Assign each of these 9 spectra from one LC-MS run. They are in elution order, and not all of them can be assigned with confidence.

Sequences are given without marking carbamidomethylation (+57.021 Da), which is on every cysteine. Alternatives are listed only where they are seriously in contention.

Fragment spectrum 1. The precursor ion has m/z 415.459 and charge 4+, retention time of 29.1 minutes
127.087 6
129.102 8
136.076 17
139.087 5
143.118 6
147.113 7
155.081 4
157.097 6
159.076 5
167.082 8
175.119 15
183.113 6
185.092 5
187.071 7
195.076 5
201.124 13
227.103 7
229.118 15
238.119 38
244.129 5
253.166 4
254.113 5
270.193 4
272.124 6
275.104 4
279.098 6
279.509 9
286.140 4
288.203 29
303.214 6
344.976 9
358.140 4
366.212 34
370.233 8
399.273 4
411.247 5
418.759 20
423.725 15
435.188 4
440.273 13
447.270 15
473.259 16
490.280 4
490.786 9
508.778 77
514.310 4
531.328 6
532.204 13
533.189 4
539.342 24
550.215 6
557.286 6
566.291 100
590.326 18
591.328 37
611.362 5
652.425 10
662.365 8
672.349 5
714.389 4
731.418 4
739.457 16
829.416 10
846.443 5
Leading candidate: QE(me)YDESGPSIVHRK (prob. 90%)
Matched intensity: 26%
Annotation:
m/z 147.113: y1
m/z 303.214: y2
m/z 440.273: y3
m/z 539.342: y4
m/z 652.425: y5
m/z 739.457: y6
m/z 370.233: y6^2
m/z 418.759: y7^2
m/z 279.509: y7^3
m/z 447.270: y8^2
m/z 490.786: y9^2
m/z 272.124: b2
m/z 435.188: b3
m/z 550.215: b4
m/z 129.102: y1-18
m/z 254.113: b2-18
m/z 532.204: b4-18
m/z 533.189: b4-17
m/z 244.129: a2
m/z 136.076: immonium Y

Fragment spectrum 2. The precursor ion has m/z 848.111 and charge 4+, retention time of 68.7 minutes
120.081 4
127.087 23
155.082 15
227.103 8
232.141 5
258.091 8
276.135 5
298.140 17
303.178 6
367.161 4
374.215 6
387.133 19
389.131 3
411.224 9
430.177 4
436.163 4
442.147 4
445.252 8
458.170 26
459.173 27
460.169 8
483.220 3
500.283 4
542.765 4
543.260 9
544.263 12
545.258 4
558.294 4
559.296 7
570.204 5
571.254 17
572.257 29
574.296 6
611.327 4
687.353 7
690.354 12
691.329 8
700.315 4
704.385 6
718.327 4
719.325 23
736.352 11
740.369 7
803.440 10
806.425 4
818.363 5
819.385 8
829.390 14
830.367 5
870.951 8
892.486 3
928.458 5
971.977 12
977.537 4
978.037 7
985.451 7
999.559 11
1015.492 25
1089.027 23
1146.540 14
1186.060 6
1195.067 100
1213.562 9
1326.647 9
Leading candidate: RGSPGGVEMNVELPQQEGDDDDDEDEEAAAGR isolated at M+2 (prob. 90%)
Matched intensity: 11%
Protein: BLOC-1-related complex subunit 6 (Borcs6, Q9D6W8)
Protein positions: 128-159
Annotation:
m/z 232.141: y2
m/z 303.178: y3
m/z 374.215: y4
m/z 445.252: y5
m/z 574.296: y6
m/z 818.363: y8
m/z 611.327: b7
m/z 740.369: b8
m/z 985.451: b10
m/z 542.765: b11^2
m/z 1213.562: b12
m/z 1326.647: b13

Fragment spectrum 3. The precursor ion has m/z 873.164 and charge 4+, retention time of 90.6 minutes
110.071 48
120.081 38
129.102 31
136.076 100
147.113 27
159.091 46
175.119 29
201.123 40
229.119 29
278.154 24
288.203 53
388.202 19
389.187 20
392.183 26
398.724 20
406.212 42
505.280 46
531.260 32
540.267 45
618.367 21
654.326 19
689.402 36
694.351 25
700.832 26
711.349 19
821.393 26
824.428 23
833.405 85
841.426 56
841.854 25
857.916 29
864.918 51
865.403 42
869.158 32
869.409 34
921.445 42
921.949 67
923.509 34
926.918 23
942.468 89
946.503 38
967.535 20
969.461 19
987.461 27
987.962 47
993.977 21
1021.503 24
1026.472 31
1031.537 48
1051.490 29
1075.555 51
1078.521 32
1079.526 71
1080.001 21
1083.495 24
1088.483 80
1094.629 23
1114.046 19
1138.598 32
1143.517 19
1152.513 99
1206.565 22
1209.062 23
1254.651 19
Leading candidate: YPIEHGIITNWDDM(diox)EKIWHHTFYNELR (prob. 20%) / YPIEHGIITNWDDMEKIW(diox)HHTFYNELR (prob. 15%)
Localization is not certain.
Annotation under the best match:
m/z 175.119: y1
m/z 288.203: y2
m/z 694.351: y5
m/z 841.426: y6
m/z 942.468: y7
m/z 1079.526: y8
m/z 540.267: y8^2
m/z 1083.495: y16^2
m/z 923.509: b8
m/z 1138.598: b10
m/z 987.962: b16^2
m/z 531.260: y8-18^2
m/z 654.326: b11-17^2
m/z 711.349: b12-18^2
m/z 110.071: immonium H
m/z 120.081: immonium F
m/z 136.076: immonium Y
m/z 159.091: immonium W

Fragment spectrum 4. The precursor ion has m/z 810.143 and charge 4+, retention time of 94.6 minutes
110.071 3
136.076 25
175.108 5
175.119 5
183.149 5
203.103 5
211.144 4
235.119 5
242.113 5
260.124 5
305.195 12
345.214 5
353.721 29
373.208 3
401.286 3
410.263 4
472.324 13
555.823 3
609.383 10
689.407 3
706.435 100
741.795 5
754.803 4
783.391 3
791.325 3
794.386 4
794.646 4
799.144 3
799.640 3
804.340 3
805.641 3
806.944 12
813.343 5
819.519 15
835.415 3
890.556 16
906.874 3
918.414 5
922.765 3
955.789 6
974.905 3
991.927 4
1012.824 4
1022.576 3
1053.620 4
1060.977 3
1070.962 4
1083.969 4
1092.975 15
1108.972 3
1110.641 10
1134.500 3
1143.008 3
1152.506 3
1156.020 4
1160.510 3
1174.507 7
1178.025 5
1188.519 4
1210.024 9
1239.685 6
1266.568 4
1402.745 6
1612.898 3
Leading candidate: TTGIVM(ox)DSGDGVTHTVPIYEGYALPHAILR and a calcium ion in place of two protons (+37.947 Da), position not fixed by the fragments (prob. 90%)
Annotation:
m/z 175.119: y1
m/z 401.286: y3
m/z 472.324: y4
m/z 609.383: y5
m/z 305.195: y5^2
m/z 706.435: y6
m/z 353.721: y6^2
m/z 819.519: y7
m/z 410.263: y7^2
m/z 890.556: y8
m/z 1053.620: y9
m/z 1110.641: y10
m/z 555.823: y10^2
m/z 1239.685: y11
m/z 1402.745: y12
m/z 806.944: y14^2
m/z 955.789: y26^3
m/z 203.103: b2
m/z 260.124: b3
m/z 373.208: b4
m/z 813.343: b16^2
m/z 918.414: b18^2
m/z 1092.975: b21^2
m/z 1174.507: b22^2
m/z 1210.024: b23^2
m/z 1266.568: b24^2
m/z 689.407: y6-17
m/z 242.113: b3-18
m/z 754.803: b15-18^2
m/z 804.340: b16-18^2
m/z 1083.969: b21-18^2
m/z 175.108: a2
m/z 345.214: a4
m/z 805.641: p-18^4
m/z 183.149: int PI-28
m/z 211.144: int PI
m/z 235.119: int PH
m/z 110.071: immonium H
m/z 136.076: immonium Y

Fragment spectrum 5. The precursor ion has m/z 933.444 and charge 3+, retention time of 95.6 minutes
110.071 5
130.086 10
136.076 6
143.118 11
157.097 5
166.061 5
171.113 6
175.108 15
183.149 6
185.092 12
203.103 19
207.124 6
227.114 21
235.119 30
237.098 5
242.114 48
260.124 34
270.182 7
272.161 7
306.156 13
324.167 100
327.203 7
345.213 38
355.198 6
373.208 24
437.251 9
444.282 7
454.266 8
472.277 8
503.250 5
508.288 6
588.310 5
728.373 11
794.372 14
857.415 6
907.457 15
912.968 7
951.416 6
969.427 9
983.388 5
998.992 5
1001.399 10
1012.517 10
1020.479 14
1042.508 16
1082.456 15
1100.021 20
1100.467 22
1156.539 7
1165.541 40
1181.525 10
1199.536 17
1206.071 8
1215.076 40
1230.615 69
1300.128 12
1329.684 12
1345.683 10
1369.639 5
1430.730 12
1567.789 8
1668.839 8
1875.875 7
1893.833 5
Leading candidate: N(deam)WRDPDQTDGPGLGYLSSHIANVER (prob. 45%) / NWRDPDQTDGPGLGYLSSHIANVER isolated at M+1 (prob. 5%) / NWRDPDQ(deam)TDGPGLGYLSSHIANVER (prob. 5%)
Annotation under the best match:
m/z 588.310: y5
m/z 1012.517: y9
m/z 1345.683: y12
m/z 907.457: y8-18
m/z 998.992: y19-17^2
m/z 110.071: immonium H
m/z 136.076: immonium Y

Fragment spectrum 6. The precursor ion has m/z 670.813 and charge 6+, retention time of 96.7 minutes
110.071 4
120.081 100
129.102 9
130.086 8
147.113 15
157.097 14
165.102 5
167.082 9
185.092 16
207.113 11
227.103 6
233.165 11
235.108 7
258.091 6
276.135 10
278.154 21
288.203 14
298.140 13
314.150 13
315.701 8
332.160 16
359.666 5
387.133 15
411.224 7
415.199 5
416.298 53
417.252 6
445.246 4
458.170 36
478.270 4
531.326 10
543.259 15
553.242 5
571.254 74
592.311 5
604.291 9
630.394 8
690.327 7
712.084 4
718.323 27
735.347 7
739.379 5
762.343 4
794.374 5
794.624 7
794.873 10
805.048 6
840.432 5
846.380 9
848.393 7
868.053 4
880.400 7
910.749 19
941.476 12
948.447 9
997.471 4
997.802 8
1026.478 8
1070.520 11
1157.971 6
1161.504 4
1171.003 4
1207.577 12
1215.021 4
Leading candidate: unidentified

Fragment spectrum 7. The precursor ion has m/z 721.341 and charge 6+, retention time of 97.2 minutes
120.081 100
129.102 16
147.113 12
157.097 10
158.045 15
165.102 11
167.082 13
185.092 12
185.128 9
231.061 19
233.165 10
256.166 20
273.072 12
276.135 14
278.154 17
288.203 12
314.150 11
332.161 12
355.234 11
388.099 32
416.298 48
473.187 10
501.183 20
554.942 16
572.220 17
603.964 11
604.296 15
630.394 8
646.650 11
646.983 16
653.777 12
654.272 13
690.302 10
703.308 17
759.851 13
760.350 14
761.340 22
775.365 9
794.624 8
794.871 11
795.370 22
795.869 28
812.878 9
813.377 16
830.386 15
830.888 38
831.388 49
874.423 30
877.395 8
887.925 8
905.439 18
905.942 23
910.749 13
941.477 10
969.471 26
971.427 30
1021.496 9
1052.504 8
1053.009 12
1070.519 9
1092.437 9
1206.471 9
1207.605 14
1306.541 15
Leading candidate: FRCPEALFQPSFLGME(me)SCGIHETTFNSIM(ox)KCDVDIR (prob. 15%) / FRCPEALFQPSFLGMESCGIHE(me)TTFNSIM(ox)KCDVDIR (prob. 15%)
Localization is not certain.
Annotation under the best match:
m/z 288.203: y2
m/z 905.439: y7
m/z 910.749: y23^3
m/z 690.302: b5
m/z 761.340: b6
m/z 874.423: b7
m/z 1021.496: b8
m/z 314.150: int PSF-18
m/z 332.161: int PSF
m/z 120.081: immonium F

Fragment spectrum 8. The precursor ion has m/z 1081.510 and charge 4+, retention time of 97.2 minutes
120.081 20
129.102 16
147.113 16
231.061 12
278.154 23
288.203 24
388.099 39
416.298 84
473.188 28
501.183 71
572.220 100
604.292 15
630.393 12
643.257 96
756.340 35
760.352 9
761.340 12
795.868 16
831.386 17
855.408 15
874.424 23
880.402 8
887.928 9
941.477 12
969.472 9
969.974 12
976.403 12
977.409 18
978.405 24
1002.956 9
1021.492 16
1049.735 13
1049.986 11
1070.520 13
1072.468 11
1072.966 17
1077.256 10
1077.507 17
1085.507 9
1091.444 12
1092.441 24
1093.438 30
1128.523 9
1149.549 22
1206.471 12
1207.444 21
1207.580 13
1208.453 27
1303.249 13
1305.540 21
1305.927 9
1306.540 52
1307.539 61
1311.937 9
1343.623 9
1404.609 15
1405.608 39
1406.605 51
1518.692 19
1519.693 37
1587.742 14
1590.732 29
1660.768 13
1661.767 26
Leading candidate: FRCPEALFQPSFLGMESCGIHETTFNSIM(ox)K(me)CDVDIR (prob. 10%) / FRCPEALFQPSFLGM(ox)ESCGIHE(me)TTFNSIMKCDVDIR (prob. 10%) / FRCPEALFQPSFLGM(ox)E(me)SCGIHETTFNSIMKCDVDIR (prob. 10%)
Localization is not certain.
Annotation under the best match:
m/z 288.203: y2
m/z 761.340: b6
m/z 874.424: b7
m/z 1021.492: b8
m/z 1149.549: b9
m/z 120.081: immonium F

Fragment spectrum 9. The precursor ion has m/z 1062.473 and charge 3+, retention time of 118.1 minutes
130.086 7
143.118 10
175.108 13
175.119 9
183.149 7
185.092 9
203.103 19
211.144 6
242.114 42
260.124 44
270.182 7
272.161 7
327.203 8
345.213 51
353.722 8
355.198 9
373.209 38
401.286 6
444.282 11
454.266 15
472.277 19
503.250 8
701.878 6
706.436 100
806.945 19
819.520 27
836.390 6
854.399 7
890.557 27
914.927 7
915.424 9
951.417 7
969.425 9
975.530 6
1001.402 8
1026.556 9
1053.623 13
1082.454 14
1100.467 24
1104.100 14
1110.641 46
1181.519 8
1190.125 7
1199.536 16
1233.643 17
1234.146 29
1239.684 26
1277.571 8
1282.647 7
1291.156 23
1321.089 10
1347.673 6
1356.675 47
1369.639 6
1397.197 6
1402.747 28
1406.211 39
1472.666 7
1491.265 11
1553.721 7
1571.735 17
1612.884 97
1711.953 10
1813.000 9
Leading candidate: QGMDLSANQDEETDQETFQLEIDRDTR isolated at M+1 (prob. 35%) / QGMDLSAN(deam)QDEETDQETFQLEIDRDTR (prob. 15%)
The 1 Da shift has two readings: isotope or deamidation.
Annotation under the best match:
m/z 175.119: y1

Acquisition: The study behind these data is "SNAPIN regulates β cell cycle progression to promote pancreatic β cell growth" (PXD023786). The sample analysed here came from Mus musculus. Conditions of this sample: strain: Min6; material: pancreatic beta cell line cells; treatment: anti-Flag pull-down; extract: Flag immunoprecipitation eluate. Peptides were generated by digestion with trypsin. How were the spectra acquired? On Orbitrap Fusion Lumos, using HCD.